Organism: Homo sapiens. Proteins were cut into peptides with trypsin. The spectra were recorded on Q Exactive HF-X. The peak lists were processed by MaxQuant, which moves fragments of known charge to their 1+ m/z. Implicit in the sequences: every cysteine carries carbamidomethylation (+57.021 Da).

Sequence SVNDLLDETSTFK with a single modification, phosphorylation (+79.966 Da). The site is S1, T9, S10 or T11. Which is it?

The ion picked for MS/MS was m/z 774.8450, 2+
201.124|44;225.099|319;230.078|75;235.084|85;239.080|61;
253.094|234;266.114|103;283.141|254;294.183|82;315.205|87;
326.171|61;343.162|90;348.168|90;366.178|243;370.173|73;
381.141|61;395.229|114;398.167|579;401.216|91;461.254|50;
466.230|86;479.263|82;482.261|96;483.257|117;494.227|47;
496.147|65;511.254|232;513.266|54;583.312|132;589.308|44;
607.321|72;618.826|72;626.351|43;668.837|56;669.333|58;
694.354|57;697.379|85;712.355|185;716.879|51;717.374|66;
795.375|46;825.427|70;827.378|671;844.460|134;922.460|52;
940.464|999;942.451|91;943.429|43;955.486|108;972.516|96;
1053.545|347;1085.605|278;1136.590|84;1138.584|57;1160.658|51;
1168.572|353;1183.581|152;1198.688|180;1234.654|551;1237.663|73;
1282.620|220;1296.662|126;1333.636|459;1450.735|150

The site is S1: S[+79.9663]VNDLLDETSTFK. The modification must be on S1, not on T9, to fit y7 at 827.378, y8 at 940.464 and y10 at 1168.572. There is a fit between y7 at 827.378, y8 at 940.464 and y10 at 1168.572 and S1, and none between y7 at 827.378, y8 at 940.464 and y10 at 1168.572 and S10. y7 at 827.378, y8 at 940.464 and y10 at 1168.572 can be explained by S1 but not by T11.

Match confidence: secure
Ions assigned: 294.18 [y2] | 395.23 [y3] | 482.26 [y4] | 583.31 [y5] | 712.36 [y6] | 827.38 [y7] | 940.46 [y8] | 1053.55 [y9] | 1168.57 [y10] | 1282.62 [y11] | 496.15 [b4] | 348.17 [y6-NH3 2+] | 922.46 [y8-H2O] | 283.14 [b3-H3PO4] | 398.17 [b4-H3PO4] | 511.25 [b5-H3PO4] | 239.08 [a2] | 230.08 [int. ND] | 343.16 [int. NDL]